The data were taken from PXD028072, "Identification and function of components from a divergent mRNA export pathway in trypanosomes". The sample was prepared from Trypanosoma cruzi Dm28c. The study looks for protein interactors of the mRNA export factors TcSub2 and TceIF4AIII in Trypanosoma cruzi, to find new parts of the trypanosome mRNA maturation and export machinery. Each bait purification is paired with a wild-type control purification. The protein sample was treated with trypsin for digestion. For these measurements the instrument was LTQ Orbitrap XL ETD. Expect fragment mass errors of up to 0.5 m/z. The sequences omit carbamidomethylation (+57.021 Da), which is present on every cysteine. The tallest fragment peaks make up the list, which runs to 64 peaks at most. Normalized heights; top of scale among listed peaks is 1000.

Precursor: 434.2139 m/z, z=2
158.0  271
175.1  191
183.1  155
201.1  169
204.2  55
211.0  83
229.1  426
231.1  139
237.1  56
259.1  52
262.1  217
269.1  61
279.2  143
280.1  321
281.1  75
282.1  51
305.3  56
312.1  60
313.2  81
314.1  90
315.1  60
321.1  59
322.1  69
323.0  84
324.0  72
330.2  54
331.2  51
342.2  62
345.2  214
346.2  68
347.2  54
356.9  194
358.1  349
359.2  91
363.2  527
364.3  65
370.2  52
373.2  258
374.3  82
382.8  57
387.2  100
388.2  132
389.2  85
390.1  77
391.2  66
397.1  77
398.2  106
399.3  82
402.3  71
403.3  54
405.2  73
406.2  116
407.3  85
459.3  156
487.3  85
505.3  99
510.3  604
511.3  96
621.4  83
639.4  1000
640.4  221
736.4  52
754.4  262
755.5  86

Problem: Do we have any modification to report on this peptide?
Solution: None.

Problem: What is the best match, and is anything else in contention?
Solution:
#1 LDEFTSR, confident, 99%

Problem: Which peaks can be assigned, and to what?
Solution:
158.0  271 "unassigned"
175.1  191 "y1"
183.1  155 "unassigned"
201.1  169 "a2"
204.2  55 "unassigned"
211.0  83 "b2-H2O"
229.1  426 "b2"
231.1  139 "unassigned"
237.1  56 "unassigned"
259.1  52 "unassigned"
262.1  217 "y2"
269.1  61 "unassigned"
279.2  143 "unassigned"
280.1  321 "unassigned"
281.1  75 "unassigned"
282.1  51 "unassigned"
305.3  56 "unassigned"
312.1  60 "unassigned"
313.2  81 "unassigned"
314.1  90 "unassigned"
315.1  60 "unassigned"
321.1  59 "unassigned"
322.1  69 "unassigned"
323.0  84 "unassigned"
324.0  72 "unassigned"
330.2  54 "a3"
331.2  51 "unassigned"
342.2  62 "unassigned"
345.2  214 "y3-H2O"
346.2  68 "unassigned"
347.2  54 "unassigned"
356.9  194 "unassigned"
358.1  349 "b3"
359.2  91 "b3 M+1"
363.2  527 "y3"
364.3  65 "y3 M+1"
370.2  52 "unassigned"
373.2  258 "unassigned"
374.3  82 "unassigned"
382.8  57 "unassigned"
387.2  100 "unassigned"
388.2  132 "unassigned"
389.2  85 "unassigned"
390.1  77 "unassigned"
391.2  66 "unassigned"
397.1  77 "unassigned"
398.2  106 "unassigned"
399.3  82 "unassigned"
402.3  71 "unassigned"
403.3  54 "unassigned"
405.2  73 "unassigned"
406.2  116 "unassigned"
407.3  85 "unassigned"
459.3  156 "unassigned"
487.3  85 "b4-H2O"
505.3  99 "b4"
510.3  604 "y4"
511.3  96 "y4 M+1"
621.4  83 "unassigned"
639.4  1000 "y5"
640.4  221 "y5 M+1"
736.4  52 "y6-H2O"
754.4  262 "y6"
755.5  86 "y6 M+1"

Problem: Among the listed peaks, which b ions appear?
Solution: b2, b3 and b4.